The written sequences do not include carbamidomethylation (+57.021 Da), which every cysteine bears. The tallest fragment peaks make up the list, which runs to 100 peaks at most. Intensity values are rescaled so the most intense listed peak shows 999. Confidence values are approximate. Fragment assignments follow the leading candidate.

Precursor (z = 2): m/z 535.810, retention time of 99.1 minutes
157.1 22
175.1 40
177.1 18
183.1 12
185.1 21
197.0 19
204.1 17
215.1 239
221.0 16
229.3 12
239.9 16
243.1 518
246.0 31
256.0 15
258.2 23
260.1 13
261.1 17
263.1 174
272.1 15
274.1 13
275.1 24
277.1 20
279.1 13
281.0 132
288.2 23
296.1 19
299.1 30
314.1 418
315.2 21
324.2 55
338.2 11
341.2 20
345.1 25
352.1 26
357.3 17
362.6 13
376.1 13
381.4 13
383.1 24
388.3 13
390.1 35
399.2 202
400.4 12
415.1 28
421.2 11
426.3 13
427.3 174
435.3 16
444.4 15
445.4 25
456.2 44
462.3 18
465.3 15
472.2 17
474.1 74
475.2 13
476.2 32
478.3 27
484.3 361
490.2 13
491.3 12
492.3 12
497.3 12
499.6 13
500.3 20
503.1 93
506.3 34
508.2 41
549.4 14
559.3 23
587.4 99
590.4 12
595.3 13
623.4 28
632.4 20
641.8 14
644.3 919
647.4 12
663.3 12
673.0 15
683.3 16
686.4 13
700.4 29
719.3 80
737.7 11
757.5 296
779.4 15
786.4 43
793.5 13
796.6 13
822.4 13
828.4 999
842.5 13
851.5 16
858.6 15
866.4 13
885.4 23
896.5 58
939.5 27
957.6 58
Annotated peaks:
175.1	y1
288.2	y2
484.3	y4
644.3	y5
757.5	y6
828.4	y7
957.6	y8
243.1	b2
314.1	b3
427.3	b4
587.4	b5
896.5	b8
157.1	y1-H2O
939.5	y8-H2O
215.1	a2
399.2	a4
559.3	a5
Putative IDs:
#1 IEAICPVLR [almost certain]
Mods: only the fixed ones
Monoisotopic mass: 1069.5954 Da
Share of listed intensity explained: 69%
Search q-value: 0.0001
Residues the ladder does not order: P6-V7

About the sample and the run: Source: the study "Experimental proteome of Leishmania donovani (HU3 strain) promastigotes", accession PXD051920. Sample origin: Leishmania donovani. The sample: strain: HU3; material: promastigote cells; time: mid-logarithmic growth phase; medium: RPMI with 10% fetal bovine serum and hemin. The enzyme used for digestion was trypsin. Instrument: LTQ Orbitrap Velos. Fragment m/z values are accurate only to about 0.5.